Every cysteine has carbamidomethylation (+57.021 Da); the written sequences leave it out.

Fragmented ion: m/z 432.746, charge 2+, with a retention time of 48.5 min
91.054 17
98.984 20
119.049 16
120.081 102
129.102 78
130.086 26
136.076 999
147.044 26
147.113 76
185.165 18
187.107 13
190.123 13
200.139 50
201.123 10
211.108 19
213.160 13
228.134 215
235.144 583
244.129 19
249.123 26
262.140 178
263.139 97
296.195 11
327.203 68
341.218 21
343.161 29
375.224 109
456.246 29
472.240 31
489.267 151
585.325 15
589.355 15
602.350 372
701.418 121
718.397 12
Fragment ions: 147.113 [y1] | 262.140 [y2] | 375.224 [y3] | 489.267 [y4] | 602.350 [y5] | 701.418 [y6] | 263.139 [b2] | 129.102 [y1-H2O] | 130.086 [y1-NH3] | 244.129 [y2-H2O] | 472.240 [y4-NH3] | 585.325 [y5-NH3] | 235.144 [a2] | 185.165 [internal VI-CO] | 200.139 [internal IN-CO] | 213.160 [internal VI] | 228.134 [internal IN] | 327.203 [internal VIN] | 341.218 [internal INI] | 343.161 [internal NID] | 456.246 [internal INID] | 136.076 [imm(Y)]
Match: YVINIDK (very high)
Theoretical neutral mass: 863.4753 Da
Share of listed intensity explained: 92%
Backbone bonds with an ion: 6 of 6
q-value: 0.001

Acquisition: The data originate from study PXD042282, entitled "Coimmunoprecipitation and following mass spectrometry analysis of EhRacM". Sample origin: Entamoeba histolytica HM-1:IMSS. Digestion enzyme: trypsin. These spectra were measured on Orbitrap Fusion Lumos.